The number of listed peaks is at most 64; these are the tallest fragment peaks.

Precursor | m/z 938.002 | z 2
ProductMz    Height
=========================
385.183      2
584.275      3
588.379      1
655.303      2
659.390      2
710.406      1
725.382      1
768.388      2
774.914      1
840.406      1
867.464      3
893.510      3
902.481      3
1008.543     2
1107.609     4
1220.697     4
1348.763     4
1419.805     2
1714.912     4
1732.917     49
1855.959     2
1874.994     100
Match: AAPSEAGALVDSFAAELKK
Probability correct: 0.99
Alternative assignments: none found
Modifications: none; Share of listed intensity explained: 96%; Neutral mass: 1873.989 Da
Ion assignments: 588.38 = y5, 893.51 = y8, 1008.54 = y9, 1107.61 = y10, 1220.70 = y11, 1348.76 = y13, 1419.81 = y14, 710.41 = y14²⁺, 774.91 = y15²⁺, 1732.92 = y17, 902.48 = y18²⁺, 584.28 = b7, 655.30 = b8, 768.39 = b9, 867.46 = b10, 1714.91 = y17-H2O, 1874.99 = precursor

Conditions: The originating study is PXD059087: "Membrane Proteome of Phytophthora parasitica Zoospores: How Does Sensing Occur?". This sample is of Phytophthora nicotianae origin. The enzyme used for digestion was trypsin. Spectrometer: timsTOF Pro.